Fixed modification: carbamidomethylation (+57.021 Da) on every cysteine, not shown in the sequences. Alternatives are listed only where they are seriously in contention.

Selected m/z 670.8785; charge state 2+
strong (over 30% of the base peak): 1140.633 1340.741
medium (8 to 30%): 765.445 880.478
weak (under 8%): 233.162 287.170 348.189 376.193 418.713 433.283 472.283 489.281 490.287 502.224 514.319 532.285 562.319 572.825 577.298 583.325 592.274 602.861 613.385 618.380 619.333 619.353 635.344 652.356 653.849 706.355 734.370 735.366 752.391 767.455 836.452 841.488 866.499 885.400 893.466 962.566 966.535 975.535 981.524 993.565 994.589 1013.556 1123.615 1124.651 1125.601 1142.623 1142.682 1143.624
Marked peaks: 490.287 y4, 618.380 y5, 765.445 y6, 880.478 y7, 993.565 y8, 1140.633 y9, 348.189 b3, 472.283 y4-H2O, 975.535 y8-H2O, 1123.615 y9-NH3, 1340.741 precursor
Match: SIFLDFKEITK
Confidence: 0.99
Alternatives: none in contention
Error: +2.8 ppm; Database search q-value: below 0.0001; Source protein: Protoheme IX farnesyltransferase (ctaB, A5FJD0); Residues: 12-22; Measured neutral mass: 1339.742 Da; Order not shown by the fragments: S1-I2, E8-K11

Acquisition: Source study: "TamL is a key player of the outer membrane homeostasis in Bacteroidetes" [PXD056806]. Organism(s): Flavobacterium johnsoniae. Conditions of this sample: medium: CYE medium. The proteins had been digested by trypsin. Spectra from timsTOF Pro.